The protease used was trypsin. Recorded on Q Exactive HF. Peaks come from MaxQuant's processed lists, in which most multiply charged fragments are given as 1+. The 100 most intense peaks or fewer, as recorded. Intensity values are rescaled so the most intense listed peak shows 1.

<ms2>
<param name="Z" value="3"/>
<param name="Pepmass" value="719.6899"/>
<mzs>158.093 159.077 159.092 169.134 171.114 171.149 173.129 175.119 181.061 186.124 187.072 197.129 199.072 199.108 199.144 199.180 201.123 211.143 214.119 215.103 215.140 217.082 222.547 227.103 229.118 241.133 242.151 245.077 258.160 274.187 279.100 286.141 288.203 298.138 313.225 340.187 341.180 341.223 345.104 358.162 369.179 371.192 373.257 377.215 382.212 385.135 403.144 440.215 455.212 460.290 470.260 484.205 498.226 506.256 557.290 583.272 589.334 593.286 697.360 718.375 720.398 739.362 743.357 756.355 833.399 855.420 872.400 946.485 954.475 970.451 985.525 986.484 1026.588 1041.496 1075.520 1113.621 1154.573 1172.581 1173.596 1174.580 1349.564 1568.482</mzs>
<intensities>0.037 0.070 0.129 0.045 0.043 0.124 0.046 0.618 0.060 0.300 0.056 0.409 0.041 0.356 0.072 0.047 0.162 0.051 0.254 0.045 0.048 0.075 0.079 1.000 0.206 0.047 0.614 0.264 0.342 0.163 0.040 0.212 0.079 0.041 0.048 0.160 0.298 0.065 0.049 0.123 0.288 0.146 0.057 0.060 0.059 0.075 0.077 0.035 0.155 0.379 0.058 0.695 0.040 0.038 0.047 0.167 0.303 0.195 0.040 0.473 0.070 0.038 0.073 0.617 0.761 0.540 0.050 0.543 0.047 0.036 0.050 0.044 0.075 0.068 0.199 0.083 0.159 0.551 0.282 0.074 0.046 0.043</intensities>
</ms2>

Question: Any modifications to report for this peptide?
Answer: The answer is no.

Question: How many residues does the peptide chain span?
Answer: It contains 20 residues.

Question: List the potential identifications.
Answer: AAVVESADELPEIDEESVVR - 0.99

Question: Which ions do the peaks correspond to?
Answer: 833.399 -> y7; 175.119 -> y1; 756.355 -> y13-H2O^2+; 242.151 -> b3; 1172.581 -> y10; 946.485 -> y8; 460.290 -> y4; 589.334 -> y5; 1075.520 -> y9; 274.187 -> y2; 340.187 -> internal-ELP; 1154.573 -> y10-H2O; 455.212 -> internal-DELP; 358.162 -> internal-DEL; 403.144 -> internal-ESAD; 743.357 -> b8; 341.223 -> b4; 470.260 -> b5; 373.257 -> y3; 872.400 -> b9; 313.225 -> a4; 557.290 -> b6; 158.093 -> y1-NH3

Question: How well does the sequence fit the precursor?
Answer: Theoretical m/z = 719.6901, thus error = -0.3 ppm.

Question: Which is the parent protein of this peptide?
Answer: TOM70 protein (SMACR_07824, A0A8S8ZQ78), residues 107 to 126.